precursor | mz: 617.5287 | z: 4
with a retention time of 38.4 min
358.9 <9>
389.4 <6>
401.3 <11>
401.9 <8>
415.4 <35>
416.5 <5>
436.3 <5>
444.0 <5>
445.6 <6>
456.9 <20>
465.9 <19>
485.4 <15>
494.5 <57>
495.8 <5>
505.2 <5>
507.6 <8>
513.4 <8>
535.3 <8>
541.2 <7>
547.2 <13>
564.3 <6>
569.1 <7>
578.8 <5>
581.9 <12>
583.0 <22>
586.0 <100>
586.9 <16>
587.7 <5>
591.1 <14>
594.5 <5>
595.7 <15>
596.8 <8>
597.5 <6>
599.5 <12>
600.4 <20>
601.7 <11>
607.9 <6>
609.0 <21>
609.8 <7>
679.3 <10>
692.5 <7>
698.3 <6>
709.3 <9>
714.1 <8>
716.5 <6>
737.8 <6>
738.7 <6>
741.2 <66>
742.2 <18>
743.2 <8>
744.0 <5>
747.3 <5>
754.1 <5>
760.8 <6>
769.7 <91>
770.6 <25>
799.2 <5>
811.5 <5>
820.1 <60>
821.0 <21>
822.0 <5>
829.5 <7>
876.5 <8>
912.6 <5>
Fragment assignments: 535.3 -> y5+ | 692.5 -> y13++ | 741.2 -> y14++ +P | 769.7 -> y15++ +G | 820.1 -> y16++ +T | 547.2 -> y16+++ | 876.5 -> y17++ +I | 679.3 -> y20+++ +PGE | 358.9 -> b6++ | 829.5 -> b7+ +I | 415.4 -> b7++ | 465.9 -> b8++ +T | 698.3 -> b6-H2O+ | 494.5 -> y14+++ or b9++
Call: KHS[Phospho]PGEITGPGGHFM[Oxidation]TSDSSLTK
Confidence: 95%
Modified residues: phosphorylation on S3 and oxidation on M15 | Monoisotopic mass: 2466.0887 Da | Mass error: -1.2 ppm | Cleavages seen: 7 of 22 | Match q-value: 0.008 | Source protein: Microtubule-associated protein 1A (Map1a, Q9QYR6) | Position in protein: 1287-1309 | Organism: Mus musculus | Observed mass: 2466.086 Da

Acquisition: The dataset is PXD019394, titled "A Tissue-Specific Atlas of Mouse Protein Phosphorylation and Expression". Species: Mus musculus. Sample conditions: run type: fraction series; material: brain; extract: whole proteome, in-gel tryptic digest; fraction: 1. Peptides were produced with trypsin as the protease. Fragmentation: CID; instrument: LTQ Orbitrap. The fragment scans are low resolution (about ±0.5 m/z).